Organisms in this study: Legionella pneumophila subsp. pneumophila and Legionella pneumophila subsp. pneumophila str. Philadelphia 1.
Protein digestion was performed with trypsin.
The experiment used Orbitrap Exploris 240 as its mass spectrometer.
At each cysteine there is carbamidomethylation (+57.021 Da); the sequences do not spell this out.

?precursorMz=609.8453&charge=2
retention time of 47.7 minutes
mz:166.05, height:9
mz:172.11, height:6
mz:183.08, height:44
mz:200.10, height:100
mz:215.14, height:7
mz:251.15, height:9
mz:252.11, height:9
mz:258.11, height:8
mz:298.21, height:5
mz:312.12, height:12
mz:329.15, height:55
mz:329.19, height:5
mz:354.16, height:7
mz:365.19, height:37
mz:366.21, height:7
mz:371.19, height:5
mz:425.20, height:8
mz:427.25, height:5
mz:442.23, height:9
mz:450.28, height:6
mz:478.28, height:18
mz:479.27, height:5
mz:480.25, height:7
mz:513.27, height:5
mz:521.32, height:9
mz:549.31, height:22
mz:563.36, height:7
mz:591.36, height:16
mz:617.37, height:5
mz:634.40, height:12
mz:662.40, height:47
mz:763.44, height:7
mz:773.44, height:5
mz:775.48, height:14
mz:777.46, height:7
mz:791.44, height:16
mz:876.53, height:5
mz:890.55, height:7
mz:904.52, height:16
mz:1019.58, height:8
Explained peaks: y_3+ (366.21), y_4+ (480.25), y_7+ (777.46), y_8+ (890.55), y_9+ (1019.58), b_2+ (200.10), b_3+ (329.15), b_4+ (442.23), b_5+ (513.27), b_2-NH3+ (183.08), b_3-NH3+ (312.12), b_4-NH3+ (425.20), a_2+ (172.11), int. HL (251.15), int. NH (252.11), int. QE (258.11), int. IAL (298.21), int. INH (365.19), int. QEI (371.19), int. EIAL (427.25), int. LINH (478.28)
Possible sequences:
1. AQEIALINHLP	very high, 99%
Mods: none | Chemical formula: C55H91N15O16 | Monoisotopic mass: 1217.6768 Da | Backbone bonds with an ion: 6 of 10 | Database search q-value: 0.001 | Measured neutral mass: 1217.676 Da | Peptide ends: one end was not made by the enzyme